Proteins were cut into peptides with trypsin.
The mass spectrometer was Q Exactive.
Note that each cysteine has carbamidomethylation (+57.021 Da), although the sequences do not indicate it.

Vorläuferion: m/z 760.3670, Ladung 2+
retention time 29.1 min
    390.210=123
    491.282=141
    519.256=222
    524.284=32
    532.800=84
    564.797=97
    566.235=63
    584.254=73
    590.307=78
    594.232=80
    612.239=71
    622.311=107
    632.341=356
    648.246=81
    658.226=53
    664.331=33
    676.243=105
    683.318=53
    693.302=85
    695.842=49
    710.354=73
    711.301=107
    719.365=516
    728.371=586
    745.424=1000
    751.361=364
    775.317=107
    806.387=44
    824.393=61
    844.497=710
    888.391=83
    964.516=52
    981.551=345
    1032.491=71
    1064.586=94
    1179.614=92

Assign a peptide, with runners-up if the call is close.
EFDM(ox)HVIIETNR
P(correct): 0.99

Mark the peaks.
{"390.21": "y3", "491.28": "y8++", "519.26": "y4", "532.80": "y9-CH4SO++", "564.80": "y9++", "622.31": "y10++", "632.34": "y5", "648.25": "a5", "658.23": "b5-H2O", "676.24": "b5", "695.84": "y11++", "728.37": "prec-CH4SO++", "745.42": "y6", "751.36": "prec-H2O++", "775.32": "b6", "824.39": "b7-CH4SO", "844.50": "y7", "888.39": "b7", "964.52": "y8-NH3", "981.55": "y8", "1064.59": "y9-CH4SO", "1179.61": "y10-CH4SO"}

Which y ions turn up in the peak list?
y3, y4, y5, y6, y7, y8, y9, y10 and y11.

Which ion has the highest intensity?
The peak at m/z 745.424 is assigned to y6, which represents the last 6 residues (IIETNR), charge 1+.